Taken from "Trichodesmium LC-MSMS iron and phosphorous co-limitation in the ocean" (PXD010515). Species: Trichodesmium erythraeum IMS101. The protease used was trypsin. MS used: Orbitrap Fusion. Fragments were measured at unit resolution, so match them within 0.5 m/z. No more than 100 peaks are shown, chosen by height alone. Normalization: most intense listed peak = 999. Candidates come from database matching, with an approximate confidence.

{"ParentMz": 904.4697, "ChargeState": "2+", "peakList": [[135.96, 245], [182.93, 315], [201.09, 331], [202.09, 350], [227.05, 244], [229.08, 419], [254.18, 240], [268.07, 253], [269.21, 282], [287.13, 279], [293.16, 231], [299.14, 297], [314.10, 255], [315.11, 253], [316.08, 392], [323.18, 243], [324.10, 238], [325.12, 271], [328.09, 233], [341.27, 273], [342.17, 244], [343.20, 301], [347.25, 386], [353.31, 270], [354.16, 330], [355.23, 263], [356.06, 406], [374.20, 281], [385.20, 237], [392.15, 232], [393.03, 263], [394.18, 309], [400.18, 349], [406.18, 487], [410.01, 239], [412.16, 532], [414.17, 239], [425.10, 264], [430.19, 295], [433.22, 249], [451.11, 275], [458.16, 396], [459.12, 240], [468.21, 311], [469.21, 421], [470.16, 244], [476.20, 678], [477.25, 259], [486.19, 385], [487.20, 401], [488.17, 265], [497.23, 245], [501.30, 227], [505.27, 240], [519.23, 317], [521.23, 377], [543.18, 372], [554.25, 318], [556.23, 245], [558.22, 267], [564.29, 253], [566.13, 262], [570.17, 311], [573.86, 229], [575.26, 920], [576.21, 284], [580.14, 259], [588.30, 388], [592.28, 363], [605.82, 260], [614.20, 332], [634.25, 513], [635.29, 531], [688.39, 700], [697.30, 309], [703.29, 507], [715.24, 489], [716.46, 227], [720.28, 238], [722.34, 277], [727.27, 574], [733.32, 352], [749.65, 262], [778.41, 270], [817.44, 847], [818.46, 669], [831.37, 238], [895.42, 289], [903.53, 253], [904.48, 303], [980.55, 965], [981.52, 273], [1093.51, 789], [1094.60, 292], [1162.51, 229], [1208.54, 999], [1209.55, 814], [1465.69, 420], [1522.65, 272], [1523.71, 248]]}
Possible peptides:
1) GDLGGSLDLYELVESIK | 99%
Formula: C80H130N18O29
Calculated monoisotopic mass: 1806.9251 Da
Matched intensity: 36%
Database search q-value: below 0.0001
Protein: Biosynthetic arginine decarboxylase (speA, Q116S0)
Position in protein: 75-91
Residues whose order the peaks leave open: G1-L3, S15-K17
Fragment annotation: y10 = 1208.54, y8 = 980.55, y5 = 575.26, y7 = 817.44, y10 M+1 = 1209.55, y9 = 1093.51, y6 = 688.39, y4 = 476.20, b8 = 715.24, b6-H2O = 469.21, y13 = 1465.69, b6 = 487.20, y3 = 347.25, y13^2+ = 733.32, b5 = 400.18, b4 = 343.20, y9 M+1 = 1094.60, prec-H2O^2+ = 895.42, y5 M+1 = 576.21, y8 M+1 = 981.52, y14 = 1522.65, b4-H2O = 325.12, y5-NH3 = 558.22, y4 M+1 = 477.25, b3-H2O = 268.07, y14 M+1 = 1523.71, immonium Y = 135.96